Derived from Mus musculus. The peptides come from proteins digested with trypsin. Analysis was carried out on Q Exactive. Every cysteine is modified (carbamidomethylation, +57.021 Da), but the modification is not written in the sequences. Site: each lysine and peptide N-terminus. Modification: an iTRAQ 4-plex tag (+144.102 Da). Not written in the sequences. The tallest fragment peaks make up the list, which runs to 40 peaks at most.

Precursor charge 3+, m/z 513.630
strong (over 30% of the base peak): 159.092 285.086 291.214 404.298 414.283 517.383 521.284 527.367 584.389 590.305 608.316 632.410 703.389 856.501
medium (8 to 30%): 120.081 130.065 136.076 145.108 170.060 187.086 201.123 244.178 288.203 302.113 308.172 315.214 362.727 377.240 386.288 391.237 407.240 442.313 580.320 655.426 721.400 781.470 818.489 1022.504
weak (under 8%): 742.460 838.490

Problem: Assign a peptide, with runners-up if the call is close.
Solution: YVNSIWDLLK (prob. 99%)

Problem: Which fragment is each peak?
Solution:
mz,ion
136.076,imm. Y
145.108,tag ion
159.092,imm. W
201.123,int(SI)
291.214,y1
302.113,int(WD)
308.172,b1
386.288,y2-H2O
404.298,y2
407.240,b2
517.383,y3
521.284,b3
580.320,a4
590.305,b4-H2O
608.316,b4
632.410,y4
703.389,b5-H2O
721.400,b5
818.489,y5
1022.504,b7